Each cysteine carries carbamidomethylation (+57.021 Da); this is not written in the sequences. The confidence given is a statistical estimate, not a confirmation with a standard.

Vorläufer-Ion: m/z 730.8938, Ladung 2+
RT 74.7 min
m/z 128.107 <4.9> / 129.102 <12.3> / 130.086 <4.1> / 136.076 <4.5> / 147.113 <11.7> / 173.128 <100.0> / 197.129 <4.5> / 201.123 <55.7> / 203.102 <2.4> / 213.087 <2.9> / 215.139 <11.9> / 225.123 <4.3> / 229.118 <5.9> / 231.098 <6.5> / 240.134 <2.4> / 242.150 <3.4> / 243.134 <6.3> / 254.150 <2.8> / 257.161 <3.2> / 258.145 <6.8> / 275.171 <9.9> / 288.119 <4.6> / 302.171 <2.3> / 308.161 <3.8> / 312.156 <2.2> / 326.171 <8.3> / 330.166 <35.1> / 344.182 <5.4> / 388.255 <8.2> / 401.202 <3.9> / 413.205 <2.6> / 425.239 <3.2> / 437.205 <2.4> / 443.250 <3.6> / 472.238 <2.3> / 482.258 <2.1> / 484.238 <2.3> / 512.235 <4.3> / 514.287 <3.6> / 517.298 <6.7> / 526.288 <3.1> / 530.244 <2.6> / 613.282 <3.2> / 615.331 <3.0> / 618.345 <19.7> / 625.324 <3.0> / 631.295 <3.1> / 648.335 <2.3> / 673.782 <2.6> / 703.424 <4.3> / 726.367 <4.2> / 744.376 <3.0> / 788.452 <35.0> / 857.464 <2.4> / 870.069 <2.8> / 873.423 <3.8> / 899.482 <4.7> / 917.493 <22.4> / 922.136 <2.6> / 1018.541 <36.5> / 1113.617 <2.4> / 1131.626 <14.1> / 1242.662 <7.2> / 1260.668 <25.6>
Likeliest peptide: TVELTEGITELQK
Probability correct: 0.99
Elemental formula: C63H109N15O24; Intensity explained: 87%; Cleavages seen: 10 of 12; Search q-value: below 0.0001; Species: Trichoplusia ni
Assignments: 147.113 = y1, 275.171 = y2, 388.255 = y3, 517.298 = y4, 618.345 = y5, 788.452 = y7, 917.493 = y8, 1018.541 = y9, 1131.626 = y10, 1260.668 = y11, 201.123 = b2, 330.166 = b3, 443.250 = b4, 129.102 = y1-H2O, 130.086 = y1-NH3, 257.161 = y2-H2O, 258.145 = y2-NH3, 899.482 = y8-H2O, 1113.617 = y10-H2O, 1242.662 = y11-H2O, 312.156 = b3-H2O, 425.239 = b4-H2O, 526.288 = b5-H2O, 173.128 = a2, 302.171 = a3, 197.129 = int LT-H2O, 203.102 = int TE-CO, 213.087 = int TE-H2O, 215.139 = int LT, 225.123 = int EL-H2O, 229.118 = int VE, 231.098 = int TE, 242.150 = int LQ, 243.134 = int EL, 288.119 = int TEG, 326.171 = int ELT-H2O, 344.182 = int ELT, 401.202 = int LTEG, 472.238 = int TELQ

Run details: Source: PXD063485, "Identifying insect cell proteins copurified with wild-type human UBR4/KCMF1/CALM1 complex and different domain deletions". The origin of the sample is Trichoplusia ni. Conditions of this sample: strain: High Five cells; material: purified recombinant human UBR4/KCMF1/CALM1 complex with copurified insect proteins; extract: HisTrap affinity and size-exclusion purification. Digestion of the proteins employed trypsin. Mass spectrometer Orbitrap Exploris 480, fragmentation HCD.